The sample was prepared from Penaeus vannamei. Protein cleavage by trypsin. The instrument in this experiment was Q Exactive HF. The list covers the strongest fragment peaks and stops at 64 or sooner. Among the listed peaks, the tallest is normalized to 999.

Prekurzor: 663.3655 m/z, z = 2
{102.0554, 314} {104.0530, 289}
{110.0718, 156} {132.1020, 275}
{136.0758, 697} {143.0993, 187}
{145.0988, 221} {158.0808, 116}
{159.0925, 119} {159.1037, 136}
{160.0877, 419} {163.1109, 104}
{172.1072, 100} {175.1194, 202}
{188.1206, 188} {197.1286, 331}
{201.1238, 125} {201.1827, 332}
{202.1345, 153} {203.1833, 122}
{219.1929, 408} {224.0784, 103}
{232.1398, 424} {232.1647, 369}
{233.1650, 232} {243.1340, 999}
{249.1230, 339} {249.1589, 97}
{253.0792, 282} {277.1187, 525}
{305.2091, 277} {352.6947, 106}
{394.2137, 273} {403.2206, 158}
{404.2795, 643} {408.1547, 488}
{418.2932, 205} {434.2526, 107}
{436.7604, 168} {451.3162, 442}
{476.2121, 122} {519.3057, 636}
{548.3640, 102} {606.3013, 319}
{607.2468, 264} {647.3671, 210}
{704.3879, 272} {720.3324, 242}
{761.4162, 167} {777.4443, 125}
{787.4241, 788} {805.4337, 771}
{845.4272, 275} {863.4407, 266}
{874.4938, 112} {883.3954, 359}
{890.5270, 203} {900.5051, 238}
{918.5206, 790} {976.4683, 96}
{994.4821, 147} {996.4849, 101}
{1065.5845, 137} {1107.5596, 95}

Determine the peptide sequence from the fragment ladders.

The precursor has m/z 663.3655 and charge 2+, which gives a neutral mass of 1324.716 Da.

From a start of one proton (1.007), the b ions read from the N-terminal end:
b1 404.2795: +403.2722 = V with the terminal +304.21
b2 519.3057: +115.0262 = D
b3 647.3671: +128.0614 = Q
b4 704.3879: +57.0208 = G
b5 805.4337: +101.0458 = T
b6 918.5206: +113.0869 = L/I
b7 1065.5845: +147.0639 = F
Going from the last b ion to the whole peptide (MH+ minus water): 242.13 = a gap that fits E + L/I (order open)

These singly charged ions give only part of the sequence: (+304.21)-VDQGTLF[gap 242.13]. Each L may be isoleucine.

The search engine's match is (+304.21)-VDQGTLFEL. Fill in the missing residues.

The gap of 242.13 is EL, calculated 242.127.
Whole peptide: calculated 1324.718 Da, measured 1324.716.

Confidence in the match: 99%
Peaks accounted for:
243.1340  y2-H2O
918.5206  b6
787.4241  b5-H2O
805.4337  b5
404.2795  b1
519.3057  b2
102.0554  imm E
132.1020  y1
704.3879  b4
900.5051  b6-H2O
647.3671  b3
890.5270  a6
1065.5845  b7
777.4443  a5